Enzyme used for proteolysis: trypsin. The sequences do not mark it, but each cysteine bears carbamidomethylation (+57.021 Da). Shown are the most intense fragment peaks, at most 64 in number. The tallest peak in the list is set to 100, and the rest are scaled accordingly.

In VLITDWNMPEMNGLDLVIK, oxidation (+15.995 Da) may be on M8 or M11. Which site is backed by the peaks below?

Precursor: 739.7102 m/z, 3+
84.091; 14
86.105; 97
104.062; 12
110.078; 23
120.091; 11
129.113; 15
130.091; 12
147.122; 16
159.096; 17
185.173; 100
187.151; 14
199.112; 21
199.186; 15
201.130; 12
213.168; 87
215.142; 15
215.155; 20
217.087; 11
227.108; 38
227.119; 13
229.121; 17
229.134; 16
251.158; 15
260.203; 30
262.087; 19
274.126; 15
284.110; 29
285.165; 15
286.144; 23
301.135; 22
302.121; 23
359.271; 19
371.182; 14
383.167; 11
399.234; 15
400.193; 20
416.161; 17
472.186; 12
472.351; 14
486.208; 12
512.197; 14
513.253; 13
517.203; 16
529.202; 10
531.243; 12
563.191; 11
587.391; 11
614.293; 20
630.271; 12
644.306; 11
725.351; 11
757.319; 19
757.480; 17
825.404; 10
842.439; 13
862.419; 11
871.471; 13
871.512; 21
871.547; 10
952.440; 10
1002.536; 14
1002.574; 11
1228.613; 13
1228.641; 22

Position of the modification: M8. Written out: VLITDWNM(+15.99)PEMNGLDLVIK. Compatible with y9 at 1002.574 and y11 at 1228.641: M8. Not compatible: M11.

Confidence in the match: probable
Ion assignments:
| m/z | ion |
|---|---|
| 185.173 | a2 |
| 213.168 | b2 |
| 260.203 | y2 |
| 286.144 | internal GLD |
| 1228.641 | y11 |
| 871.512 | y8 |
| 359.271 | y3 |
| 757.480 | y7 |
| 416.161 | internal DWN |
| 517.203 | internal TDWN |
| 472.351 | y4 |
| 842.439 | b7 |
| 472.186 | internal PEMN |
| 130.091 | y1-NH3 |
| 1002.574 | y9 |
| 587.391 | y5 |
| 563.191 | internal DWNM(+15.99) |
| 825.404 | b7-NH3 |